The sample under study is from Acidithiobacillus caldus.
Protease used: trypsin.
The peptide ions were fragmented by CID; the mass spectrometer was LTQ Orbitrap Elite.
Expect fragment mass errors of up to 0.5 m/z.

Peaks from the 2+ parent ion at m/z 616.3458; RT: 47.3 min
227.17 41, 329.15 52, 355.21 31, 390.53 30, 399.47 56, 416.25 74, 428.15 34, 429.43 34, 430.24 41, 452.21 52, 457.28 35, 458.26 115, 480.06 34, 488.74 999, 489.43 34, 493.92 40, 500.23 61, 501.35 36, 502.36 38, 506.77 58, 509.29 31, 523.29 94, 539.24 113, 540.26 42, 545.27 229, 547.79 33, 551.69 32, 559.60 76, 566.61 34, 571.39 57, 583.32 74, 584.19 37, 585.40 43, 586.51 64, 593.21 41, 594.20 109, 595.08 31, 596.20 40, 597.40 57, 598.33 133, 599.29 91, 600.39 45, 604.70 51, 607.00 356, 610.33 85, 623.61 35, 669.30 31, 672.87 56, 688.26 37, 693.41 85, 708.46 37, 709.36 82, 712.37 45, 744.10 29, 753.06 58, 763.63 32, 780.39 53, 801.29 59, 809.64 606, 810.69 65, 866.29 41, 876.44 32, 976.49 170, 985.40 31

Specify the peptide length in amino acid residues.
Residue count: 12.

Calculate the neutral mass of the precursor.
1230.677 Da, i.e. (m/z − 1.00728) × 2.

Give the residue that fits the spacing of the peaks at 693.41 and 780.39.
The interval measures 86.98 and matches serine (S), residue mass 87.03.

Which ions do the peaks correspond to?
452.21 y3 +YNR, 539.24 y4 +S, 610.33 y5 +A, 709.36 y6 +V, 976.49 y9 +PGL, 488.74 y9++, 545.27 y10++ +L, 523.29 b6, 693.41 b8 +VA, 780.39 b9 +S, 593.21 y5-NH3, 607.00 parent-H2O++, 540.26 y4 M+1

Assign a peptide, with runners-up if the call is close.
1) AALPGLVASYNR, probability 99%